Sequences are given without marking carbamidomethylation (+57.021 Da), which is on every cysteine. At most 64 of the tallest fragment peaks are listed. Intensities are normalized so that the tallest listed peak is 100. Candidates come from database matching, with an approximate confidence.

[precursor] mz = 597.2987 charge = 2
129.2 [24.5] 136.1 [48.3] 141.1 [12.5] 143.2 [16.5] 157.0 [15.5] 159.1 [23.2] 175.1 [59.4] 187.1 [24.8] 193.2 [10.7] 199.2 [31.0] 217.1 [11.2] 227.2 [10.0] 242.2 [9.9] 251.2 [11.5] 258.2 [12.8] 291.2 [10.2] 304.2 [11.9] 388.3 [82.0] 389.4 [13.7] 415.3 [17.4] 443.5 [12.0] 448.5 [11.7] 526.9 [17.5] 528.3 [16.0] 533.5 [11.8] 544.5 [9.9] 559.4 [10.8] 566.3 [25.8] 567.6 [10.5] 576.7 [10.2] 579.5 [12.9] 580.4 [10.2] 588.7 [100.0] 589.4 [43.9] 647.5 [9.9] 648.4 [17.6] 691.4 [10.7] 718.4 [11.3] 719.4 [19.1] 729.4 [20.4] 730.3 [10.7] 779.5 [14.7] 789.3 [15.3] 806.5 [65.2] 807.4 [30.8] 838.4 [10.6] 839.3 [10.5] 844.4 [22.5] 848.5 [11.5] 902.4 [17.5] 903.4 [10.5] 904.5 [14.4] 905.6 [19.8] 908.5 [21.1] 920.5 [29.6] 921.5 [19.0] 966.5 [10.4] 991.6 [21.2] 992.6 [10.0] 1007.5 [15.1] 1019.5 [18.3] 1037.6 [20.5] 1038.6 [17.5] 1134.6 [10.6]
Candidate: REEIYDNVR (0.99)
Precursor error: -0.7 ppm
Intensity explained: 50%
Source protein: Coronin (A0A913Y1F7)
Neutral mass: 1192.583 Da
Residues the ladder does not order: none
What each peak is: 129.2 a1, 136.1 imm Y, 175.1 y1, 258.2 a2, 388.3 y3, 389.4 y3 isotope, 415.3 b3, 528.3 b4, 588.7 p-H2O(2+), 648.4 y5-H2O, 691.4 b5, 779.5 y6, 806.5 b6, 807.4 b6 isotope, 902.4 b7-H2O, 903.4 b7-H2O isotope, 908.5 y7, 920.5 b7, 921.5 b7 isotope, 1019.5 b8, 1037.6 y8

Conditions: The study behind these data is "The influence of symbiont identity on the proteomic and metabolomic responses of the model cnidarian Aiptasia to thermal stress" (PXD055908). Derived from Exaiptasia diaphana. Experimental condition: material: host tissue fraction (symbionts removed). The protease here was trypsin. Setup: Orbitrap Fusion Lumos, HCD. MS2 resolution: low (0.5 m/z tolerance).